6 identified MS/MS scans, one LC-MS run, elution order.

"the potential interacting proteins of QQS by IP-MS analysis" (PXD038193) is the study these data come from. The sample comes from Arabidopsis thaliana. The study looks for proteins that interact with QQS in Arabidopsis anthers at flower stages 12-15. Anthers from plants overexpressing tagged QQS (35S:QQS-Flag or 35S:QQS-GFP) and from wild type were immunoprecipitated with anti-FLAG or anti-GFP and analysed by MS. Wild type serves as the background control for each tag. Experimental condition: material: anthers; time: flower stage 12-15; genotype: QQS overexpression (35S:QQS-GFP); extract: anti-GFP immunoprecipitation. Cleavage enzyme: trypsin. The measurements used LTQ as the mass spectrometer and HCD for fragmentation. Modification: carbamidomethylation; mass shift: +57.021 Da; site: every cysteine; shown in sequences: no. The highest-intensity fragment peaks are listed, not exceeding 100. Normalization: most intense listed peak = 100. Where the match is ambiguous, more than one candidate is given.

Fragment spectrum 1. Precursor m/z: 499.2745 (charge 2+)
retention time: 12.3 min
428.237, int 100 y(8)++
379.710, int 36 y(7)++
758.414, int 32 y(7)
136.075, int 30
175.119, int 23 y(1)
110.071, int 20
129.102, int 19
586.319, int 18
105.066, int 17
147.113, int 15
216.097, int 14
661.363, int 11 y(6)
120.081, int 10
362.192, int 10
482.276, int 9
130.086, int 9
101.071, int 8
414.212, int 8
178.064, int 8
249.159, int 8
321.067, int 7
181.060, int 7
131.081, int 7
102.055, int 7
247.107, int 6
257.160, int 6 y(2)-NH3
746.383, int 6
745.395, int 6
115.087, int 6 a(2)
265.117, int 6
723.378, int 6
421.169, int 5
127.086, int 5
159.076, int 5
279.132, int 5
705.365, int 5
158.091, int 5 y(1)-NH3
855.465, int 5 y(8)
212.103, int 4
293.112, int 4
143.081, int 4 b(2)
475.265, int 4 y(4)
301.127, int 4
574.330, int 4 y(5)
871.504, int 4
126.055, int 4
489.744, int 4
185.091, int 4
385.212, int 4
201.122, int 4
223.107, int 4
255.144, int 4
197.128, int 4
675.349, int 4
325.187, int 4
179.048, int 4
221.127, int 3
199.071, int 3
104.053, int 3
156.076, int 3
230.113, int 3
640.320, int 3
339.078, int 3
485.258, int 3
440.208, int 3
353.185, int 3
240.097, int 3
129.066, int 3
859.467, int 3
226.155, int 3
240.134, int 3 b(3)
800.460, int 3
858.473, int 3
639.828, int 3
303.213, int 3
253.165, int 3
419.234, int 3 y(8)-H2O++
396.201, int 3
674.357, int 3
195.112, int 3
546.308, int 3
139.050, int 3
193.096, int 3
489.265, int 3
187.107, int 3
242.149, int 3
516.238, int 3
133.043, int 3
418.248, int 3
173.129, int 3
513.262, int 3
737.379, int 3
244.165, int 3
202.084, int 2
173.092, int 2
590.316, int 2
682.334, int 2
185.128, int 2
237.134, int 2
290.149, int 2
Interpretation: AAPPSVSNVR (99%)
Formula: C42H72N14O14 | Share of listed intensity explained: 34% | Bonds covered: 6 of 9 | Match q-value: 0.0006
Likely co-fragmented peptide: IYHPNIDK, charge 2, m/z 500.27; its peaks: 147.113: y(1), 414.212: b(3), 489.265: y(4), 586.319: y(5), 723.378: y(6)

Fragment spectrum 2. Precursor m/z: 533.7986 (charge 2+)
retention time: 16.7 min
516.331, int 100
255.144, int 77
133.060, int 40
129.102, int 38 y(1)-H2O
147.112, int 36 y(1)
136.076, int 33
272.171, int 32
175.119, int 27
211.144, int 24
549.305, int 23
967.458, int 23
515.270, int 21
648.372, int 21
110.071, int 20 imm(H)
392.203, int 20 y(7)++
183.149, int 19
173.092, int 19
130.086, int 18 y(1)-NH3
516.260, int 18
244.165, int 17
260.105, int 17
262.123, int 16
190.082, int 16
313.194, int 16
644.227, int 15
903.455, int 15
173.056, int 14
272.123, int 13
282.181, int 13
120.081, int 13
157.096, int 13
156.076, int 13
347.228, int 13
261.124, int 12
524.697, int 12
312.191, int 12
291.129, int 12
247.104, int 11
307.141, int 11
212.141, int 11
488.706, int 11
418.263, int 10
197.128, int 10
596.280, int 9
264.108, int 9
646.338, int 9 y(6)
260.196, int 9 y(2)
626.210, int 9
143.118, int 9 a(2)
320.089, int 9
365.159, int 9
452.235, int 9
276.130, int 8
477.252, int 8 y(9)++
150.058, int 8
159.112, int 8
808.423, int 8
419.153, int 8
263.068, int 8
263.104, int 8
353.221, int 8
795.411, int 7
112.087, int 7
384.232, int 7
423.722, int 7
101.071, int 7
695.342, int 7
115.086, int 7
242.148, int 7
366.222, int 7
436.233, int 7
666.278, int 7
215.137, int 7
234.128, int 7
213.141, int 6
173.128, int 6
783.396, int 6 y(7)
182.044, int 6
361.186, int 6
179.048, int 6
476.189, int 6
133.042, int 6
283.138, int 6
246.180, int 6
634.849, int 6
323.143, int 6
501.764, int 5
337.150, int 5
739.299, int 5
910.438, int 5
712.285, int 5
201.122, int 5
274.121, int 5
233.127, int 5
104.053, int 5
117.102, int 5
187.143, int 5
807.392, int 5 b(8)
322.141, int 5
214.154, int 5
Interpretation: LGIHAEEGLK (90%)
Formula: C47H79N13O15 | Share of listed intensity explained: 14% | Bonds covered: 5 of 9 | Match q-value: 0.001

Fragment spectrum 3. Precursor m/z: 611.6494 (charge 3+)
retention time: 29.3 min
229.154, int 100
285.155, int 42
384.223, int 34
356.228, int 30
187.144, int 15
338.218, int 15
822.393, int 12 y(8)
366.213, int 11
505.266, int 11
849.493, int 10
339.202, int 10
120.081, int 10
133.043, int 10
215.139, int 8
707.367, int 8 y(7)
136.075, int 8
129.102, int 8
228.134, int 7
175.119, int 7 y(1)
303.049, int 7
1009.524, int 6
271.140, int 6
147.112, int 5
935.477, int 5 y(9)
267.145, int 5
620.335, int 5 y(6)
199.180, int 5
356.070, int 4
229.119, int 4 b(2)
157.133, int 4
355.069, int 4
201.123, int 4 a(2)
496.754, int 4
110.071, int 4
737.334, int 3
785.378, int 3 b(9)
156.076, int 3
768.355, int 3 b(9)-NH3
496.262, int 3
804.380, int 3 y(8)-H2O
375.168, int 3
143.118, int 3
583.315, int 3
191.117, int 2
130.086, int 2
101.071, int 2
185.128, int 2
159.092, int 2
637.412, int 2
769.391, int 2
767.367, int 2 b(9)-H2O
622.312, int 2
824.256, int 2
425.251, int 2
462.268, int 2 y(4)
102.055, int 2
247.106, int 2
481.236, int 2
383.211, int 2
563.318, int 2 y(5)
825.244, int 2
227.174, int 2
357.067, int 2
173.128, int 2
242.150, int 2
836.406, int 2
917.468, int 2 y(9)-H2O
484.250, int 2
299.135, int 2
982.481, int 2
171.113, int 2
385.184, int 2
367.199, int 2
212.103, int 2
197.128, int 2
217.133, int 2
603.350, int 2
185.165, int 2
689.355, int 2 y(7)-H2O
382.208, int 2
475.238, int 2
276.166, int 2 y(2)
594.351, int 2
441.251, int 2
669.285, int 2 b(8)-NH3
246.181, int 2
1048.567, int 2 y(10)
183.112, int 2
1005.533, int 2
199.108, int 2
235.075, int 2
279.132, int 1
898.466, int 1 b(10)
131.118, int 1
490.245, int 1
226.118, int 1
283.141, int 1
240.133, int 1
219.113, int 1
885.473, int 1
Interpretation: LDATGNGGVIIDSGTSVTR (90%)
Formula: C75H129N23O30 | Share of listed intensity explained: 13% | Bonds covered: 10 of 18 | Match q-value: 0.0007

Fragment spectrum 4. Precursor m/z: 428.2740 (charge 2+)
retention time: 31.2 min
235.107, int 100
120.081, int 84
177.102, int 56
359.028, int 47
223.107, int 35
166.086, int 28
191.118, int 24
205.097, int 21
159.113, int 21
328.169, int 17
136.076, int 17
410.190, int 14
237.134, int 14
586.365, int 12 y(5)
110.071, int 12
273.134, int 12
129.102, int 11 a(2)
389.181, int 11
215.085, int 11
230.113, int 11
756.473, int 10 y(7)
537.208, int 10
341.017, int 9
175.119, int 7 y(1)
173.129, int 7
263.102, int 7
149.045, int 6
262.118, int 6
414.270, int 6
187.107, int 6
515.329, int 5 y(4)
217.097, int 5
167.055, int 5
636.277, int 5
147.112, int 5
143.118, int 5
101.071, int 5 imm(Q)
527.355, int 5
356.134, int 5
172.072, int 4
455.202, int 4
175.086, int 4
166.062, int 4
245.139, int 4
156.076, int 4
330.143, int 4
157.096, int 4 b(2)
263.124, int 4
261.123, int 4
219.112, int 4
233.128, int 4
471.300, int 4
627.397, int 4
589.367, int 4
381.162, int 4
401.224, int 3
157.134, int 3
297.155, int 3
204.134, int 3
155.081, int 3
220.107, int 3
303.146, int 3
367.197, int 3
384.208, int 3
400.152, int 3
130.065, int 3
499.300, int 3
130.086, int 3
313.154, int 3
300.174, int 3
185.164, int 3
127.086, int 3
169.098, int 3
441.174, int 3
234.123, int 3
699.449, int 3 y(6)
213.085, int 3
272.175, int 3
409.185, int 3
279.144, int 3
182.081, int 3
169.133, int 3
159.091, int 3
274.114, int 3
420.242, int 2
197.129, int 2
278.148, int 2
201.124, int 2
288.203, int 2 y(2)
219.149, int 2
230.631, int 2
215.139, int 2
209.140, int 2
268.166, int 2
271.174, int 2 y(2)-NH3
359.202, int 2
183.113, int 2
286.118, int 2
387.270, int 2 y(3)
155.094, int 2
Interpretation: VGLAQVLR (90%)
Formula: C38H70N12O10 | Share of listed intensity explained: 8% | Bonds covered: 7 of 7 | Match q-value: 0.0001

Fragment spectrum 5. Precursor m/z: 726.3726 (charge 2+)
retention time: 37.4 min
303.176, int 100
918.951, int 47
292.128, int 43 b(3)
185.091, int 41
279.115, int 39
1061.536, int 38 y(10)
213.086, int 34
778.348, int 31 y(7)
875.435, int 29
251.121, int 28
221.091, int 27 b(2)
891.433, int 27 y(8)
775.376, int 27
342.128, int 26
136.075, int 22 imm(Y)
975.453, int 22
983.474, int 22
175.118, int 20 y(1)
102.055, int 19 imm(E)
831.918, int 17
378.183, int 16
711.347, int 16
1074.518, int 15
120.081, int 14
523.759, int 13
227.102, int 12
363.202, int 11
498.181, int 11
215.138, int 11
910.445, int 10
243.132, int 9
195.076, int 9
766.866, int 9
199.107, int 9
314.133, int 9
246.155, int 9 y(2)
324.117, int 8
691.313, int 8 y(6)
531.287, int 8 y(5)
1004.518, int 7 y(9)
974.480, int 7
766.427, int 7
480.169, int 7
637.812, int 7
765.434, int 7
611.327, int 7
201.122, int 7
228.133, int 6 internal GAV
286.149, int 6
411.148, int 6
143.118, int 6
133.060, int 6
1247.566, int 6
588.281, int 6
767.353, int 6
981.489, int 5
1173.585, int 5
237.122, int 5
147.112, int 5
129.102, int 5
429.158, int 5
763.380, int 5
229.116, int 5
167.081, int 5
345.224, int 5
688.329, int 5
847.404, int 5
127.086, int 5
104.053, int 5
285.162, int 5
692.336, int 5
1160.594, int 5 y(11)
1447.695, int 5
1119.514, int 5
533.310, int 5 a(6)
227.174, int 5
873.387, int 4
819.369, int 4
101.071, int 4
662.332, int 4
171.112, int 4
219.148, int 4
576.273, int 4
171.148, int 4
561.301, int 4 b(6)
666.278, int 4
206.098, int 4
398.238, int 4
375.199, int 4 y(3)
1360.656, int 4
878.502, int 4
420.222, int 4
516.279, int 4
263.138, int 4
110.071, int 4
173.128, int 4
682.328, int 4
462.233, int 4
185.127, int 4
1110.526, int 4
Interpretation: YGAVGLLSCGVEAR (99%)
Formula: C62H102N18O20S | Share of listed intensity explained: 24% | Bonds covered: 11 of 13 | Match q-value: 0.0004

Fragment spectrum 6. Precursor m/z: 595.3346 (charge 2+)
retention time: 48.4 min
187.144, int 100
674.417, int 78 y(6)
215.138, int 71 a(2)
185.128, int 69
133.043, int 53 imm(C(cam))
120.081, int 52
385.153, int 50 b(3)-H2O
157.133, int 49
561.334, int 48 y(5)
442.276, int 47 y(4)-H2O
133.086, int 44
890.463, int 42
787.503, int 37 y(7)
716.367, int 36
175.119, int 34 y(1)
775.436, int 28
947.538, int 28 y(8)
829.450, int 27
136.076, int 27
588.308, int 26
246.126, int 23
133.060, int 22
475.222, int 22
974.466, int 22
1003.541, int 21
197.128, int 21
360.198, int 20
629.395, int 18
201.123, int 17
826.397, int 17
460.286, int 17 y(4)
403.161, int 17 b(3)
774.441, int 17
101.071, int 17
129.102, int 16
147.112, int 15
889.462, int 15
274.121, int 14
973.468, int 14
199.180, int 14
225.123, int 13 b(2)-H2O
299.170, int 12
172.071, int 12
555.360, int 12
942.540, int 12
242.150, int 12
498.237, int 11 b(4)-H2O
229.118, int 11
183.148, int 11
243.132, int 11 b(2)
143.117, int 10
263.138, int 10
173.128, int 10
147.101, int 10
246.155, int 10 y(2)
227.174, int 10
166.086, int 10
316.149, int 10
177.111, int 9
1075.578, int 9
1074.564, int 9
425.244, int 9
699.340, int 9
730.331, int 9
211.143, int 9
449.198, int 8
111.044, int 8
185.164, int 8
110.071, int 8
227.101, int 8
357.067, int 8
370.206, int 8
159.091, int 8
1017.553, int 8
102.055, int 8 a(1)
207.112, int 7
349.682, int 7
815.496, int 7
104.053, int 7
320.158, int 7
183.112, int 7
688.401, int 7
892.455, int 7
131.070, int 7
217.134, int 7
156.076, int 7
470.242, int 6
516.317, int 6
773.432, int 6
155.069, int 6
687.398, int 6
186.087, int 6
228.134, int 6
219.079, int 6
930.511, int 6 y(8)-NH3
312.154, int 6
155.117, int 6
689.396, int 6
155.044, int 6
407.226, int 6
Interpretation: ELCILTTLAR (99%)
Formula: C51H92N14O16S | Share of listed intensity explained: 30% | Bonds covered: 7 of 9 | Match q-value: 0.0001